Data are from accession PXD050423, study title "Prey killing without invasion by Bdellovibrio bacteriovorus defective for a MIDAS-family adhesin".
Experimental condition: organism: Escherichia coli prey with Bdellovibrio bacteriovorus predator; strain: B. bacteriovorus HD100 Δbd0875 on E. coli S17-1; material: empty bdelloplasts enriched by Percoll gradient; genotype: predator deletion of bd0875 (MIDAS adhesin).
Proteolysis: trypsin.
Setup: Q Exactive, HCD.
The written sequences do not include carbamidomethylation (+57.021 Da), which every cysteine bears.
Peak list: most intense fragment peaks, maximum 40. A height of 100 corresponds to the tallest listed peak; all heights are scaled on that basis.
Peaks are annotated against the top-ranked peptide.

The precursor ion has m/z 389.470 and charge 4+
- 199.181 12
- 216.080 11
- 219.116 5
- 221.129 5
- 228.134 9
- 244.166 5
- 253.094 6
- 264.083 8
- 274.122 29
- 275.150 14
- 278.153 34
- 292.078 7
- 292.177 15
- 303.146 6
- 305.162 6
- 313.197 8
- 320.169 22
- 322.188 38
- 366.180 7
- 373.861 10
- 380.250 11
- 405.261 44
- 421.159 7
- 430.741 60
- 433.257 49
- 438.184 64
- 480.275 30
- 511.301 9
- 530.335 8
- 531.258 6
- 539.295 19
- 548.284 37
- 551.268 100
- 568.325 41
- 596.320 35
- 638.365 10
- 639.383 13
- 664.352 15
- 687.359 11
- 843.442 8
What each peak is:
292.177,a2
303.146,b2-NH3
305.162,y2-NH3
313.197,int(GVR)
320.169,b2
322.188,y2
405.261,a3
430.741,y7++
433.257,b3
480.275,y8++
531.258,y4-NH3
548.284,y4
568.325,a4
596.320,b4
687.359,y5-NH3
843.442,y7-NH3
Sequence: RYLYVGVRPEFR - 0.99
Mods: none; Molecular formula: C73H111N21O17; Theoretical neutral mass: 1553.8467 Da; Intensity explained: 50%; Residues whose order the peaks leave open: R1-Y2, G6-R8, P9-E10, F11-R12